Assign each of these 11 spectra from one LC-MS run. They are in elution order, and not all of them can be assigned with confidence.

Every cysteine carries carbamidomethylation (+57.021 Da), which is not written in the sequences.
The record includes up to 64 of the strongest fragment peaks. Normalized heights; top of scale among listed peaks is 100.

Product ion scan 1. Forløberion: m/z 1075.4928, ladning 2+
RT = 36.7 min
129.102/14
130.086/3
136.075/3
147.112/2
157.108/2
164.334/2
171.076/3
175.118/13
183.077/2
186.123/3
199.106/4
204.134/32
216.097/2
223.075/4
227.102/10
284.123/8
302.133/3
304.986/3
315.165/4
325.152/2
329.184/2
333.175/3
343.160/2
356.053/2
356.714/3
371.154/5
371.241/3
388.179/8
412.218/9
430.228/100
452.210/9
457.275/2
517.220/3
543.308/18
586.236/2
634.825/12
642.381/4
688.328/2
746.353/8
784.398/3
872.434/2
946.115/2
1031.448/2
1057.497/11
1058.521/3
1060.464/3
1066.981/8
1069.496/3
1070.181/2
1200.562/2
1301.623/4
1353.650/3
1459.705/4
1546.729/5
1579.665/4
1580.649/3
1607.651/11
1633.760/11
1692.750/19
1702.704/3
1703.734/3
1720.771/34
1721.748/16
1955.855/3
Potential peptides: none found

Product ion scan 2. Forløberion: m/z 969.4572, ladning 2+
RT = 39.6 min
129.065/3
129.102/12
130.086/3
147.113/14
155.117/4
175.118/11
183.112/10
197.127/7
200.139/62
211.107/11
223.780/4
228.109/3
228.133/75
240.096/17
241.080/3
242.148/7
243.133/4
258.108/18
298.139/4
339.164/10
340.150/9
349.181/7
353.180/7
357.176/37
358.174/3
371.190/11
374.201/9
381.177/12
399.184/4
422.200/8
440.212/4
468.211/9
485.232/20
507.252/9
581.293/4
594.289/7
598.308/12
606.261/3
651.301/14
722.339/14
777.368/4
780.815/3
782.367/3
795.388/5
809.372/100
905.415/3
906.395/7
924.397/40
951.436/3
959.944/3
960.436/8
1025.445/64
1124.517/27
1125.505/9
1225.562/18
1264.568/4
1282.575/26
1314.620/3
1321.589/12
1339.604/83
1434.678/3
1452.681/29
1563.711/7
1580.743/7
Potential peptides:
1. QEVQLAETEAFSLNSDR at M+1 (70%)
Peak assignments:
175.118  y(1)
1339.604  y(12)
1452.681  y(13)
1580.743  y(14)
258.108  b(2)
357.176  b(3)
485.232  b(4)
598.308  b(5)
1321.589  y(12)-H2O
1434.678  y(13)-H2O
1563.711  y(14)-NH3
782.367  y(14)-NH3^2
240.096  b(2)-H2O
241.080  b(2)-NH3
339.164  b(3)-H2O
340.150  b(3)-NH3
468.211  b(4)-NH3
581.293  b(5)-NH3
959.944  p-H2O^2
960.436  p-NH3^2

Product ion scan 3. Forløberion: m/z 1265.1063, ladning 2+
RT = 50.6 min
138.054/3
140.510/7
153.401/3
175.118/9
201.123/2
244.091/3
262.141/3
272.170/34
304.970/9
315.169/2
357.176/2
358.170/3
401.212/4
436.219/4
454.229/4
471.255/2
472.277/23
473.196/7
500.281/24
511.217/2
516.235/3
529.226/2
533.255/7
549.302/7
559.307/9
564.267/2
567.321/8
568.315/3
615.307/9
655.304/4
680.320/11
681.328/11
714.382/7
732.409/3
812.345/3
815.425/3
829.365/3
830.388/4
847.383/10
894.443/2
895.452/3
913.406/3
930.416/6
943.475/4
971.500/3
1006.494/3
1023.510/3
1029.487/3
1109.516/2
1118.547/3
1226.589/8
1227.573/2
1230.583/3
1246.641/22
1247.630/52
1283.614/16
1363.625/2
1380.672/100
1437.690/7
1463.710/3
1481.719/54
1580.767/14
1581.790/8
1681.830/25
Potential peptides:
1. SSSIDGSNVTVTPGPGEQTVDVEPR at M+1 (99%)
Peak assignments:
175.118  y(1)
272.170  y(2)
401.212  y(3)
500.281  y(4)
615.307  y(5)
714.382  y(6)
815.425  y(7)
943.475  y(8)
1226.589  y(11)
1283.614  y(12)
1380.672  y(13)
1481.719  y(14)
1580.767  y(15)
1681.830  y(16)
847.383  b(9)
1363.625  y(13)-NH3
1463.710  y(14)-H2O
244.091  b(3)-H2O
357.176  b(4)-H2O
529.226  b(6)-H2O
829.365  b(9)-H2O
930.416  b(10)-H2O
1029.487  b(11)-H2O
1227.573  b(13)-H2O
201.123  internal SI
358.170  internal GSNV

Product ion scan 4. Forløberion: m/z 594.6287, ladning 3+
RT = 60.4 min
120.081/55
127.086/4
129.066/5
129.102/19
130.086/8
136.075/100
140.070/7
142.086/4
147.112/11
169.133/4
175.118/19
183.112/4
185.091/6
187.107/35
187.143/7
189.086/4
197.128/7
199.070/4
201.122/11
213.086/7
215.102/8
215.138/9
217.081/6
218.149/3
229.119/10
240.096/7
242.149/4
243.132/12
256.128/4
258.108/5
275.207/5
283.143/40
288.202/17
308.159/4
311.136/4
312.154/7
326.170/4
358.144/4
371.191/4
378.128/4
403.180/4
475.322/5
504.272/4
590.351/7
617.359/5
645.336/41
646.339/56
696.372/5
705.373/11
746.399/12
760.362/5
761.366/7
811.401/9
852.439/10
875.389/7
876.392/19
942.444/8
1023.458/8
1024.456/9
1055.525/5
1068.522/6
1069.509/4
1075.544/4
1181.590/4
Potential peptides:
1. ETLEQLSEFN(deam)DSLKK (99%)
Peak assignments:
147.112  y(1)
275.207  y(2)
475.322  y(4)
590.351  y(5)
705.373  y(6)
852.439  y(7)
1068.522  y(9)
1181.590  y(10)
129.102  y(1)-H2O
130.086  y(1)-NH3
646.339  y(11)-H2O^2
213.086  b(2)-H2O
326.170  b(3)-H2O
371.191  internal LEQ
378.128  internal FN(deam)D
120.081  Imm-F

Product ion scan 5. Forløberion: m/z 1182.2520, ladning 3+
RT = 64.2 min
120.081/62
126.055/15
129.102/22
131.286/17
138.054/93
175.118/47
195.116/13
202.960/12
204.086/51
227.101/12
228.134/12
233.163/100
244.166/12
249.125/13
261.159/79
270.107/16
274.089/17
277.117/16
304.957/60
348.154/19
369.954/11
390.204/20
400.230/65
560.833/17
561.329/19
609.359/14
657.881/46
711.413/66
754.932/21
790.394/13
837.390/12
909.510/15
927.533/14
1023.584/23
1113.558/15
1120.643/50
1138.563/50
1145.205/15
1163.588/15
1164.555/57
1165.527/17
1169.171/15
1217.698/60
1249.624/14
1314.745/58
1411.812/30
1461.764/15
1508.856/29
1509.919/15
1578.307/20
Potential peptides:
1. LFEASLEEQSLAEDEGETGPPPPPPSKPLTPAGR at M+1 (90%)
Peak assignments:
175.118  y(1)
400.230  y(4)
711.413  y(7)
1023.584  y(10)
1120.643  y(11)
560.833  y(11)^2
1217.698  y(12)
609.359  y(12)^2
1314.745  y(13)
657.881  y(13)^2
1411.812  y(14)
1508.856  y(15)
754.932  y(15)^2
1113.558  y(22)^2
261.159  b(2)
390.204  b(3)
790.394  b(7)
909.510  y(9)-NH3
233.163  a(2)
249.125  internal FE-CO
277.117  internal FE
348.154  internal FEA
120.081  Imm-F

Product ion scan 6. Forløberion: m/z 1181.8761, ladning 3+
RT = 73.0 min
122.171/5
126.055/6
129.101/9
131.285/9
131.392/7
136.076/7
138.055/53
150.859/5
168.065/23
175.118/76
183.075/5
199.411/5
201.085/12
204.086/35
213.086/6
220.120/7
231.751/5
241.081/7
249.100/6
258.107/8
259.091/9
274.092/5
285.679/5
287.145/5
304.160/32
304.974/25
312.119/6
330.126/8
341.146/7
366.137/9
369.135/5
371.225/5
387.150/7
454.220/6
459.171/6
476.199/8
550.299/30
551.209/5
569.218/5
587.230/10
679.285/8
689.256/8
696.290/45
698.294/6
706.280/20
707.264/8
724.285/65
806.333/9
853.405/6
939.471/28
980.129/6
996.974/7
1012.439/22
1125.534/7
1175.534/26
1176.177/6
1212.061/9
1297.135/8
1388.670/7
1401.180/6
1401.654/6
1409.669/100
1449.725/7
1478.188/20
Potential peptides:
1. EAEEQHPEAVNWEDRPSTPTILGYEVMEER at M+2 (90%)
Peak assignments:
175.118  y(1)
304.160  y(2)
1012.439  y(8)
1125.534  y(9)
939.471  y(16)^2
996.974  y(17)^2
1409.669  y(24)^2
1478.188  y(25)^2
201.085  b(2)
330.126  b(3)
459.171  b(4)
587.230  b(5)
724.285  b(6)
183.075  b(2)-H2O
312.119  b(3)-H2O
569.218  b(5)-H2O
706.280  b(6)-H2O
707.264  b(6)-NH3
696.290  a(6)
1175.534  p-NH3^3
241.081  internal EE-H2O
258.107  internal EQ
259.091  internal EE
387.150  internal EEQ
136.076  Imm-Y

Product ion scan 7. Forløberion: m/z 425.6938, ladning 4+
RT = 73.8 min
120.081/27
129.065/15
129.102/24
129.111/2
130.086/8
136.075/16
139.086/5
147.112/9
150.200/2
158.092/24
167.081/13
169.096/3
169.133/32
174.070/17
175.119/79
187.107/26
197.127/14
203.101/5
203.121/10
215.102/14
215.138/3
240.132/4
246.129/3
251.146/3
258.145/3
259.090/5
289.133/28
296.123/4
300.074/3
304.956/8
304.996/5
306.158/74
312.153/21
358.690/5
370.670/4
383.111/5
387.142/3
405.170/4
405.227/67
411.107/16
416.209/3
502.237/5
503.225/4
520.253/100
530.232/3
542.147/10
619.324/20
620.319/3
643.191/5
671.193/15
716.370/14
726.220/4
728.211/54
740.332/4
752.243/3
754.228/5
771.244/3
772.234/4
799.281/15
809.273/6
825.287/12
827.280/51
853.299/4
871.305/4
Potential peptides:
1. GAEEMETVIPVDVMR with an aluminium ion in place of three protons (+23.958 Da); the site is not settled (90%)
Peak assignments:
175.119  y(1)
306.158  y(2)
405.227  y(3)
520.253  y(4)
619.324  y(5)
716.370  y(6)
358.690  y(6)^2
129.065  b(2)
411.107  b(4)
542.147  b(5)
671.193  b(6)
772.234  b(7)
871.305  b(8)
158.092  y(1)-NH3
289.133  y(2)-NH3
502.237  y(4)-H2O
503.225  y(4)-NH3
754.228  b(7)-H2O
853.299  b(8)-H2O
383.111  a(4)
643.191  a(6)
169.133  internal PV-CO
187.107  internal VD-CO
197.127  internal PV
215.102  internal VD
312.153  internal PVD
129.111  Imm-R

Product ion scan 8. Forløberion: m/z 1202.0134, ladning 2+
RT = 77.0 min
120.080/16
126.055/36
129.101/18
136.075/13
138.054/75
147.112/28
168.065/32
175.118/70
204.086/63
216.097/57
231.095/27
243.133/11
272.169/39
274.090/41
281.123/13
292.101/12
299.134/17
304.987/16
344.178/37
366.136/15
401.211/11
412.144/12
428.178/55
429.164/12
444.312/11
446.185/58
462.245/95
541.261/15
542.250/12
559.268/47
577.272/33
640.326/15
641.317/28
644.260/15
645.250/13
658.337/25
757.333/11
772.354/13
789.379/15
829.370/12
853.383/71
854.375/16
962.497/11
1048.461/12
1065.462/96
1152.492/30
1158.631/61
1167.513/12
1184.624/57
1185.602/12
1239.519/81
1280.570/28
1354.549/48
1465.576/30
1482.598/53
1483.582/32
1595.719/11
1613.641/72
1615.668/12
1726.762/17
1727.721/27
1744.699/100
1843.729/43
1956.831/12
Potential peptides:
1. GDM(ox)DQIMESVLCVQYTDEPR at M+1 (40%)
2. GDMDQIM(ox)ESVLCVQYTDEPR at M+1 (25%)
Positional isomers that this scan does not fully resolve.
Peak assignments (best match):
175.118  y(1)
272.169  y(2)
401.211  y(3)
1167.513  y(9)
1280.570  y(10)
1595.719  y(13)
1726.762  y(14)
136.075  Imm-Y

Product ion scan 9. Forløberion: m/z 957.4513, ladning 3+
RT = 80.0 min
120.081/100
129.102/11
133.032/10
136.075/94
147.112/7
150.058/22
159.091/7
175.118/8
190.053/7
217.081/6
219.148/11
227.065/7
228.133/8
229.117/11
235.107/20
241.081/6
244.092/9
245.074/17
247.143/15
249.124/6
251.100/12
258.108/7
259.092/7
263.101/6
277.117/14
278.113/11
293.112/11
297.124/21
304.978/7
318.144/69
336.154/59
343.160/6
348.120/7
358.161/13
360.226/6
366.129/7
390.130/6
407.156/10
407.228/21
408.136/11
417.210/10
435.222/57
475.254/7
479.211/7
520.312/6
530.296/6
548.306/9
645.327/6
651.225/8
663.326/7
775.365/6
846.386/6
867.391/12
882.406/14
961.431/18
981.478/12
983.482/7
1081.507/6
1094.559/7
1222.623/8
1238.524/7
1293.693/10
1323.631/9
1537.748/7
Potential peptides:
1. QTQEELETMEISEVQLVYNSSHFK at M+1 (80%)
Peak assignments:
147.112  y(1)
882.406  y(7)
981.478  y(8)
1094.559  y(9)
1222.623  y(10)
1537.748  y(13)
129.102  y(1)-H2O
120.081  Imm-F
136.075  Imm-Y

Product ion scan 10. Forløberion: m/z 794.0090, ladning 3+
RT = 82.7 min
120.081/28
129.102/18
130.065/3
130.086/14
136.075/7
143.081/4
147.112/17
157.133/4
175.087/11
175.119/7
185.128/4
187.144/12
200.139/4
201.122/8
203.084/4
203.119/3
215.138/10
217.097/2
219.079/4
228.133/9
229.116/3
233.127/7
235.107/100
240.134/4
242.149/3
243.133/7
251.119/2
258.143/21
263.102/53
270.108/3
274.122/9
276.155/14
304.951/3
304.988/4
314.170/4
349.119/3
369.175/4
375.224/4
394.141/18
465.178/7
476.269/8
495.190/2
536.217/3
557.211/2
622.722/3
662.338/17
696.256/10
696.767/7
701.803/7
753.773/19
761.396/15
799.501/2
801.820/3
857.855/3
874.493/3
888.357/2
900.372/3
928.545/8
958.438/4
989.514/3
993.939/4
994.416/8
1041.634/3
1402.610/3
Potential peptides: no reliable match

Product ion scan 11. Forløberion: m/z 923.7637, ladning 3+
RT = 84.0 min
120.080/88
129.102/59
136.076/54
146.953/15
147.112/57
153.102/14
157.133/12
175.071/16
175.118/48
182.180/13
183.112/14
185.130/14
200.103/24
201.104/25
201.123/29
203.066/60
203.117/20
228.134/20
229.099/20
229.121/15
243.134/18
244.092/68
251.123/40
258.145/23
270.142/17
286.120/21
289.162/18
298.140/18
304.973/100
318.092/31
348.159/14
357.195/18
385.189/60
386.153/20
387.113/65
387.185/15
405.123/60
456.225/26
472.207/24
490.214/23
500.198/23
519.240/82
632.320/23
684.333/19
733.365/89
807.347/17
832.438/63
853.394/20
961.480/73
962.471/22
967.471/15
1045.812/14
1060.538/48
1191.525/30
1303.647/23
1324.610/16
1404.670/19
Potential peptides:
1. SDDSLPMGVAIDYTNEVEVTINEEK at M+1 (99%)
Peak assignments:
147.112  y(1)
519.240  y(4)
632.320  y(5)
733.365  y(6)
832.438  y(7)
961.480  y(8)
1060.538  y(9)
1303.647  y(11)
1404.670  y(12)
203.066  b(2)
318.092  b(3)
405.123  b(4)
129.102  y(1)-H2O
258.145  y(2)-H2O
387.185  y(3)-H2O
387.113  b(4)-H2O
500.198  b(5)-H2O
175.071  a(2)
183.112  internal SL-H2O
201.104  internal PM-CO
201.123  internal SL
228.134  internal IN
229.099  internal PM
244.092  internal NE
286.120  internal PMG
385.189  internal PMGV
456.225  internal PMGVA
136.076  Imm-Y

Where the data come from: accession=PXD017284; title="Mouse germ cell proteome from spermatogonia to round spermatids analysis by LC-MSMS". The sample under study is from Mus musculus. The sample: material: male germ cells; fraction: fraction 1. Enzyme: trypsin. Instrument and fragmentation method: Q Exactive HF, HCD.